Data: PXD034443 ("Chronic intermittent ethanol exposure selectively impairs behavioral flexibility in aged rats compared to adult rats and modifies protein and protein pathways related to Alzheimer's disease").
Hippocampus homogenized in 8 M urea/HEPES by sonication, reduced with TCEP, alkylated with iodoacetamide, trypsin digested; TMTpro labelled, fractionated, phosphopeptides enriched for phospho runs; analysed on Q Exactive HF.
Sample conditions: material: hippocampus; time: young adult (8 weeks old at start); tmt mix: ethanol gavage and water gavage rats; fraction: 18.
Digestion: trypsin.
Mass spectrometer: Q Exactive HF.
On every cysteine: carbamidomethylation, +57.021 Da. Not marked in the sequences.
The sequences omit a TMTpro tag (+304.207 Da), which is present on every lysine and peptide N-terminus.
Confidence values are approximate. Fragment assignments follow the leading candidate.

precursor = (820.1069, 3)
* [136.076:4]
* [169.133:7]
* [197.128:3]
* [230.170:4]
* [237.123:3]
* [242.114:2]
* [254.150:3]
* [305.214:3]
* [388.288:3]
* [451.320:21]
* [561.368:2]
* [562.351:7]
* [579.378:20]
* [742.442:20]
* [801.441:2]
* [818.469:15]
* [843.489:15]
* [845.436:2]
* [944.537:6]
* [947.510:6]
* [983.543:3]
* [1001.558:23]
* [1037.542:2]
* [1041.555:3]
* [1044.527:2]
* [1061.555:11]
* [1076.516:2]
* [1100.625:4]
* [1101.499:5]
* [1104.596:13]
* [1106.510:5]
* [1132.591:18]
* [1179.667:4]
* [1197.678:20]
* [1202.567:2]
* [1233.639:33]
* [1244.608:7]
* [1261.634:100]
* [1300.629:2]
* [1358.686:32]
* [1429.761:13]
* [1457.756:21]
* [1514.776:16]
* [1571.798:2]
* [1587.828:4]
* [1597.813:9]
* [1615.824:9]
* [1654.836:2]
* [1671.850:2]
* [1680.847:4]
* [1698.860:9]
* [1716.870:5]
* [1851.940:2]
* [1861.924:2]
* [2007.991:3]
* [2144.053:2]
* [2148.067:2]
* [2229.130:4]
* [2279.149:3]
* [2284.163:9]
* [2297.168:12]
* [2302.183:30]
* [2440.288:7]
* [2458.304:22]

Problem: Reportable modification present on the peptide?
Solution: No, none to report.

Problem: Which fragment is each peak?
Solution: imm Y (136.08), internal PV-CO (169.13), internal PV (197.13), internal PVG (254.15), intact tag (305.21), y1 (451.32), y2-H2O (561.37), y2-NH3 (562.35), y2 (579.38), y3 (742.44), b4-NH3 (801.44), b4 (818.47), y4 (843.49), y5 (944.54), b5 (947.51), y6-H2O (983.54), y6 (1001.56), b6-NH3 (1044.53), b6 (1061.56), y7 (1100.63), a7 (1104.60), b7 (1132.59), y8-H2O (1179.67), y8 (1197.68), a8 (1233.64), b8-NH3 (1244.61), b8 (1261.63), b9 (1358.69), a10 (1429.76), b10 (1457.76), b11 (1514.78), a12 (1587.83), b12-H2O (1597.81), b12 (1615.82), b13-H2O (1698.86), b13 (1716.87), b14-H2O (1861.92), b15 (2007.99), parent (2458.30)

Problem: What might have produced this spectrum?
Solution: LREDENAEPVGTTYQK 99%

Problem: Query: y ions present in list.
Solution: y1, y2, y3, y4, y5, y6, y7 and y8.